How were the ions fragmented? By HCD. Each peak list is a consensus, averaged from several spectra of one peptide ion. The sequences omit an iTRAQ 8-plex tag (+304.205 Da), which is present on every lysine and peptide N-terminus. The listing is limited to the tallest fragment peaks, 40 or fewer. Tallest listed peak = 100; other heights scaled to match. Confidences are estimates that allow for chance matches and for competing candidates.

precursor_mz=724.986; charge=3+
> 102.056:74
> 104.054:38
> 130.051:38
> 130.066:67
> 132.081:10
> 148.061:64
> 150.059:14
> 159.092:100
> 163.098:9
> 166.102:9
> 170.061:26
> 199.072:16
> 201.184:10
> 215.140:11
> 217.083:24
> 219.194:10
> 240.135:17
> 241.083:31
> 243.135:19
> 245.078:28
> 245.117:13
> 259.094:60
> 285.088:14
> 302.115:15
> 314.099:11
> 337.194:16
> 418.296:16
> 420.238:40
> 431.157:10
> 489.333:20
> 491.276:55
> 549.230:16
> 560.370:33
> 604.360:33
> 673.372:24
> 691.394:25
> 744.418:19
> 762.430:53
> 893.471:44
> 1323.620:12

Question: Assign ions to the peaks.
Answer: y1 = 148.061; b1 = 420.238; b2 = 491.276; b3 = 604.360; b4 = 691.394; b5 = 762.430; b6 = 893.471; b9 = 1323.620; y1-H2O = 130.051; y2-H2O = 259.094; b5-H2O = 744.418; int. SE-H2O = 199.072; int. EL-CO = 215.140; int. SE = 217.083; int. EL = 243.135; int. DE = 245.078; int. WD = 302.115; int. WDE = 431.157; imm. E = 102.056; imm. M = 104.054; imm. W = 159.092

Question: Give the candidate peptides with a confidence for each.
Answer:
  DAISAMWDELEEDSEE, 99%

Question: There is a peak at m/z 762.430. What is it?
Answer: m/z 762.430 corresponds to b5, i.e. the first 5 residues (DAISA), charge 1+.

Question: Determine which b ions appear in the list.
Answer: b1, b2, b3, b4, b5, b6 and b9.

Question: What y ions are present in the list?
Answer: y1.